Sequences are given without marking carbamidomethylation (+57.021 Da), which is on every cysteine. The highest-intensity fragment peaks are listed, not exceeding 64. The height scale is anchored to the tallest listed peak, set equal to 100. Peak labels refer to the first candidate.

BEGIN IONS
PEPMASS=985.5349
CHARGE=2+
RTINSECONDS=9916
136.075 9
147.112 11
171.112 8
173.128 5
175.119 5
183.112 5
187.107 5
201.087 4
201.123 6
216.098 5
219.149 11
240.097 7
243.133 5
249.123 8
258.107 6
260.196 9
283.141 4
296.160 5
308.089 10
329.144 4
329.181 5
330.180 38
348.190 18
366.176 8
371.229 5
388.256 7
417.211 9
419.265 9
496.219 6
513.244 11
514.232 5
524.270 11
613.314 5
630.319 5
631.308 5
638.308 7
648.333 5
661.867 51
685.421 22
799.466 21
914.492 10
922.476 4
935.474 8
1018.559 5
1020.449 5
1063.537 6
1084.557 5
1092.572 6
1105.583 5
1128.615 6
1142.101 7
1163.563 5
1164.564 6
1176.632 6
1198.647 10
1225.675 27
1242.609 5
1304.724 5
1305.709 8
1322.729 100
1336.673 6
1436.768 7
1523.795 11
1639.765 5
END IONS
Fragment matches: y1 +K (147.112), y2 +I (260.196), y3 +Q (388.256), y6 +PSI (685.421), y7 +N (799.466), y8 +D (914.492), y10 +TL (1128.615), y11 +P (1225.675), y12 +P (1322.729), y12 2+ (661.867), y13 +N (1436.768), y14 +S (1523.795), b2 +VT (201.123), b3 +F (348.190), b6 +VSN (648.333), y3-NH3 (371.229), y12-H2O (1304.724), y12-NH3 (1305.709), b2-H2O (183.112), b3-H2O (330.180), b6-H2O (630.319), b6-NH3 (631.308), a2 (173.128), int. VS (187.107), int. TF (249.123), int. PPT (296.160), int. SIQ (329.181), int. PPTLD (524.270), int. PPTLDN (638.308)
Candidate: VTFVSNPPTLDNPSIQIK (99%)
Molecular formula: C89H144N22O28
Theoretical neutral mass: 1969.0520 Da
Precursor mass error: +1.6 ppm
Intensity explained: 66%
Bonds covered: 13 of 17
Taxon: Danio rerio
Measured neutral mass: 1969.055 Da
Order not fixed by the main ion series: V1-T2, T9-L10, P13-I15

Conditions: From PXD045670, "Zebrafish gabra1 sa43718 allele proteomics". The sample was sourced from Danio rerio. Cleavage enzyme: trypsin. Data acquired on Q Exactive.